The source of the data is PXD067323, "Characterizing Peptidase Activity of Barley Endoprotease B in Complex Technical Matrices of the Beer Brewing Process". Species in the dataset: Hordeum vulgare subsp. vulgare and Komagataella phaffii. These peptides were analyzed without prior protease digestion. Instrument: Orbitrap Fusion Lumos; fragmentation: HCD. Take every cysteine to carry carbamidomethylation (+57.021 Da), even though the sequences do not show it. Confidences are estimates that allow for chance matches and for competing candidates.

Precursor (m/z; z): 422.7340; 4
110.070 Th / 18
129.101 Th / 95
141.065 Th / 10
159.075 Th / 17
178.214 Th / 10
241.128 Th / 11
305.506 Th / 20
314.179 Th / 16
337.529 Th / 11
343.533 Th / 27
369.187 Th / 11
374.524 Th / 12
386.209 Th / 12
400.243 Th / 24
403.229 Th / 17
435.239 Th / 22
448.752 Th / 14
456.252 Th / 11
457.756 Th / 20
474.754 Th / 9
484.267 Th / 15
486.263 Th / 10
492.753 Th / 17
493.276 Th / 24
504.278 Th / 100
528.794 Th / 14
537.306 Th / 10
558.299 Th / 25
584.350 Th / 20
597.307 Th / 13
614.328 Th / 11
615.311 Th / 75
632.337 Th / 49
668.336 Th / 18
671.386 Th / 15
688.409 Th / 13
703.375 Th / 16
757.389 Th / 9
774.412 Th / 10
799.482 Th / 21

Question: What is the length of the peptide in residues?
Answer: The peptide has 15 residues.

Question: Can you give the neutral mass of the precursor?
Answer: 1686.907 Da, found by subtracting 1.00728 from the m/z and multiplying the difference by 4.

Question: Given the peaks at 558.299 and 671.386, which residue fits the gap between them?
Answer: Observed difference: 113.087. Matching residue: leucine or isoleucine (L/I). Residue mass: 113.084.

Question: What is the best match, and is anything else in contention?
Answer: SKARDIKDAAQTRID 0.98

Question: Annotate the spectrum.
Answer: 403.229 -> y3 +RID, 504.278 -> y4 +T, 632.337 -> y5 +Q, 703.375 -> y6 +A, 774.412 -> y7 +A, 558.299 -> b5, 671.386 -> b6 +I, 799.482 -> b7 +K, 400.243 -> b7 2+, 457.756 -> b8 2+ +D, 305.506 -> b8 3+, 493.276 -> b9 2+ +A, 528.794 -> b10 2+ +A, 386.209 -> y3-NH3, 486.263 -> y4-H2O, 614.328 -> y5-H2O, 615.311 -> y5-NH3, 757.389 -> y7-NH3, 448.752 -> b8-H2O 2+, 484.267 -> b9-H2O 2+

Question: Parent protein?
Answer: Oleosin (F2CRF2, Hordeum vulgare), residues 140 to 154.

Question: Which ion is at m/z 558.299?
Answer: Identity of m/z 558.299: b5 - the first 5 residues (SKARD), charge 1+.

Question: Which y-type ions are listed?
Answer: y3, y4, y5, y6 and y7.

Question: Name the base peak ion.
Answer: At m/z 504.278: y4, corresponding to the last 4 residues (TRID), charge 1+.